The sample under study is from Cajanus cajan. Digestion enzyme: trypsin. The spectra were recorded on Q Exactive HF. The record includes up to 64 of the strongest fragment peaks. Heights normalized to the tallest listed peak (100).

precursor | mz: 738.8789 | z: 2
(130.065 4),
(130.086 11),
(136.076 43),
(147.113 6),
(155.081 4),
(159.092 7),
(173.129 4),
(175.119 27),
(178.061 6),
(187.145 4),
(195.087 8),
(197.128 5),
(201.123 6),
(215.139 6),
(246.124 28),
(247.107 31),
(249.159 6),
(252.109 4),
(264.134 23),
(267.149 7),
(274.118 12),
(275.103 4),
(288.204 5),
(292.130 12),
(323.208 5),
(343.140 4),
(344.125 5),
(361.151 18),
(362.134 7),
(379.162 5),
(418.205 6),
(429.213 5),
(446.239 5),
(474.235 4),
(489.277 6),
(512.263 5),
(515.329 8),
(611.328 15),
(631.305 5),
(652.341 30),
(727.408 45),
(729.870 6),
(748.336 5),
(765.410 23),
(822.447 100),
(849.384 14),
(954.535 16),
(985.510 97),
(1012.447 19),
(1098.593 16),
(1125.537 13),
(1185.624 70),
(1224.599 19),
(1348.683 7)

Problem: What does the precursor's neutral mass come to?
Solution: 1475.743 Da, i.e. (m/z − 1.00728) × 2.

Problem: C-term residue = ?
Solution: Arginine, i.e. R.

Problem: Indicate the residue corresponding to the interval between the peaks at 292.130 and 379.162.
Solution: For a gap of 87.032, the match is serine (S), with residue mass 87.032.

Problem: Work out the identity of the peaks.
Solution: 136.076 = imm. Y | 173.129 = internal SL-CO | 175.119 = y1 | 201.123 = internal SL | 264.134 = a2 | 274.118 = b2-H2O | 275.103 = b2-NH3 | 288.204 = y2 | 292.130 = b2 | 361.151 = b3-H2O | 362.134 = b3-NH3 | 379.162 = b3 | 474.235 = b4-H2O | 489.277 = y4 | 652.341 = y5 | 729.870 = precursor-H2O²⁺ | 822.447 = y7 | 985.510 = y8 | 1098.593 = y9 | 1185.624 = y10 | 1348.683 = y11

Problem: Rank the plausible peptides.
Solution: QYSLYGLYSNLR (near certain)

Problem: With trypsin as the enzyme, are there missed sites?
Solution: It has none.

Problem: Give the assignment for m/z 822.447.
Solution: The ion y7 accounts for m/z 822.447: the last 7 residues (GLYSNLR), charge 1+.

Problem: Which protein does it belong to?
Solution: CSL zinc finger domain-containing protein (KK1_012287, A0A151TG35), residues 227 to 238 (other genes whose proteins hold it: 2).

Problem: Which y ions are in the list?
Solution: y1, y2, y4, y5, y7, y8, y9, y10 and y11.